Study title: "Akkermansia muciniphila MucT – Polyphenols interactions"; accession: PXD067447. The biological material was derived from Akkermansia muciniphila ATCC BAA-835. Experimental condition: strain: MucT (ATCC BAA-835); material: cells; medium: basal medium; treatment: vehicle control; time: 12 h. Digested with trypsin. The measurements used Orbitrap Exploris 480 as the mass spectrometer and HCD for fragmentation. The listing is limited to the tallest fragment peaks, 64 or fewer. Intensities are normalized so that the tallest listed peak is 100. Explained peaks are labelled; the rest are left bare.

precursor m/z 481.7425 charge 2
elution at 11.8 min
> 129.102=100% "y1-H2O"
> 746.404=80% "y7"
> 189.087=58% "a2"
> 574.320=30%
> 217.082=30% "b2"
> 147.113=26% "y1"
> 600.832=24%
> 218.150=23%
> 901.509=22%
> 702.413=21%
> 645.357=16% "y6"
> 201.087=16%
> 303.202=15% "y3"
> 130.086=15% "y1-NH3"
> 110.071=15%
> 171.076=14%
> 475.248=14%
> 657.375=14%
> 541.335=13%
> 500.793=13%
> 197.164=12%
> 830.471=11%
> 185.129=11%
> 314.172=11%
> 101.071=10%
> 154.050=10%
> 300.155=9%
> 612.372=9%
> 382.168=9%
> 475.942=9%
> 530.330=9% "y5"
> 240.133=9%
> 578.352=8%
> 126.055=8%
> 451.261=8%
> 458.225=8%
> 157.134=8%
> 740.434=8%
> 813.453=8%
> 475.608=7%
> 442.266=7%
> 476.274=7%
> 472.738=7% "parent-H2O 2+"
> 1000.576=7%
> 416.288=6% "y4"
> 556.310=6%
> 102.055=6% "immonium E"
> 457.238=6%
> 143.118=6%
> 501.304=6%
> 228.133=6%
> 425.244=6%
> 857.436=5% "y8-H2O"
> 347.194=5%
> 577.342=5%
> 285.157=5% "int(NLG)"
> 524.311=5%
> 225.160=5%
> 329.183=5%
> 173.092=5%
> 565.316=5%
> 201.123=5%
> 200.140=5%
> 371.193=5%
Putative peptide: SETDNLGVK
Probability correct: 99%
Modifications: none | Elemental formula: C39H67N11O17 | Theoretical neutral mass: 961.4716 Da | Mass error: -1.2 ppm | Explained intensity: 43% | Source protein: TPR repeat-containing protein (Amuc_1776, B2UMN8) | Location: 578-586 | Termini: one end was not made by the enzyme